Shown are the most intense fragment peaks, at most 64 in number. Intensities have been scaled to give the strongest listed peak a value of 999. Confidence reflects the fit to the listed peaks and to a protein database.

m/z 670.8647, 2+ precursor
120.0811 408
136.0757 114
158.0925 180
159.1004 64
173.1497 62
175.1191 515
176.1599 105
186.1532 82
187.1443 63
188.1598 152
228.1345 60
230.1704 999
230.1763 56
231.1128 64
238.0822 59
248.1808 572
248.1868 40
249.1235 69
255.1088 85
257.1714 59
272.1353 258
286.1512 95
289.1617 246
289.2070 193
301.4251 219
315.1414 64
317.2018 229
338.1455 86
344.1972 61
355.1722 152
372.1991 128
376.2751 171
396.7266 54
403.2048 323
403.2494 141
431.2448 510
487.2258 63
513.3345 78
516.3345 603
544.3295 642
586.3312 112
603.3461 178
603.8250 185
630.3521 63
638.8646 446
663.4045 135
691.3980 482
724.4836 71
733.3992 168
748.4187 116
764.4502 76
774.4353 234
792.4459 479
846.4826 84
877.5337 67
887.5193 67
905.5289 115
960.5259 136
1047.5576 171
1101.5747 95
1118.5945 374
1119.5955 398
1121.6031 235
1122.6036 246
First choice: [TMT6plex]-SNIFTLM[Oxidation]NR (0.99)
Modified residues: a TMT 6/10/11-plex tag on the N-terminus and oxidation on M7 | Calculated mass: 1339.7121 Da | Mass error: +2.0 ppm | Bonds covered: 8 of 8 | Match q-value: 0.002 | Protein: ArfGAP with GTPase domain, ankyrin repeat and PH domain 3 (Agap3, A0A1D5RMG4) | Organism: Mus musculus | Measured neutral mass: 1339.715 Da | Order not fixed by the main ion series: none
Fragment assignments: imm F (120.0811) | y1-17 (158.0925) | y1 (175.1191) | internal-NI (228.1345) | tag ion (230.1704) | internal-FT-18 (231.1128) | internal-FT (249.1235) | y2-17 (272.1353) | y2 (289.1617) | a1 (289.2070) | b1 (317.2018) | y3-64 (372.1991) | a2 (403.2494) | b2 (431.2448) | a3 (516.3345) | b3 (544.3295) | y5-64 (586.3312) | precursor-64(2+) (638.8646) | a4 (663.4045) | b4 (691.3980) | y6-64 (733.3992) | a5 (764.4502) | b5-18 (774.4353) | b5 (792.4459) | y7-64 (846.4826) | a6 (877.5337) | b6-18 (887.5193) | b6 (905.5289) | y8-64 (960.5259)

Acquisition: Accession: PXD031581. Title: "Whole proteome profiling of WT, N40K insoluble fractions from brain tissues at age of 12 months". The sample derives from Mus musculus. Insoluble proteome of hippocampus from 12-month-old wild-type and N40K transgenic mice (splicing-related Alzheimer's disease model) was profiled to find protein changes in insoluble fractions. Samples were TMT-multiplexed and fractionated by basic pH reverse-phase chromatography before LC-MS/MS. Sample conditions: run type: fraction series; material: hippocampus; time: 12 months of age; extract: RIPA-insoluble fraction (8 M urea, 2% SDS); tmt mix: wild type and N40K transgenic; fraction: 32. The digestion used trypsin. Instrument: Q Exactive HF, HCD.